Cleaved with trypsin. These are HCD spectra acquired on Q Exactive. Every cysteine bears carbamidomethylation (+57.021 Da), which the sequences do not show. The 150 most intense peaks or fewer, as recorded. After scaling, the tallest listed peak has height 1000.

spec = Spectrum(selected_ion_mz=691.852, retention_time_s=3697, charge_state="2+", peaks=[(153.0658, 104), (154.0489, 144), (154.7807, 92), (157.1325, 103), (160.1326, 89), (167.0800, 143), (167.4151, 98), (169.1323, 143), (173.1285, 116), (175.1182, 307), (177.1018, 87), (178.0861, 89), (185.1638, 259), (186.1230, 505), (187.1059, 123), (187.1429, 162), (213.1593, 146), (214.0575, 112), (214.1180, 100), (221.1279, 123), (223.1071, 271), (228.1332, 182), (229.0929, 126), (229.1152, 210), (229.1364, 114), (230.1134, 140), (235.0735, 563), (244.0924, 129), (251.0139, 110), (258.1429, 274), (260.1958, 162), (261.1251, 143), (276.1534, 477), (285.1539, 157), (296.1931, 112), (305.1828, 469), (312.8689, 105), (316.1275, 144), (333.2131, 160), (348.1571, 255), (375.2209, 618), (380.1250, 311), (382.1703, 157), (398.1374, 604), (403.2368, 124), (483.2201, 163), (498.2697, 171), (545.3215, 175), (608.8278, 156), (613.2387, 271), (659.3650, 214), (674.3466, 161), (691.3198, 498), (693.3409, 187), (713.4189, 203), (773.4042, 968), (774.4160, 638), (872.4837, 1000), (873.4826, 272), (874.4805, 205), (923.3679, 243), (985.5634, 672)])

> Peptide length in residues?
Its length is 12 residues.

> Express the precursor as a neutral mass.
M = (m/z − 1.00728) × 2 = 1381.689 Da.

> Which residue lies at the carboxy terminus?
K (lysine).

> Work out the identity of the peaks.
185.1638 is internal LV-CO, 186.1230 is internal VN-CO, 213.1593 is internal LV, 214.1180 is internal VN, 223.1071 is a2, 229.0929 is internal NN, 229.1152 is internal VE, 235.0735 is internal SM(+15.99), 258.1429 is y2-H2O, 261.1251 is internal M(+15.99)L, 276.1534 is y2, 285.1539 is internal NGI, 348.1571 is internal SM(+15.99)L, 375.2209 is y3, 380.1250 is b3-H2O, 398.1374 is b3, 545.3215 is y5, 659.3650 is y6, 773.4042 is y7, 872.4837 is y8, 873.4826 is y8 M+1, 874.4805 is y8 M+2, 985.5634 is y9

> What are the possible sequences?
YSM(+15.99)LVNNGIVEK
Chance of being right: 99%

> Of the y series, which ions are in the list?
y2, y3, y5, y6, y7, y8 and y9.

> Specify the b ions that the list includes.
b3.

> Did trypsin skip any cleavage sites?
No missed sites.

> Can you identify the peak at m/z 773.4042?
It is y7 at m/z 773.4042: the last 7 residues (NNGIVEK), charge 1+.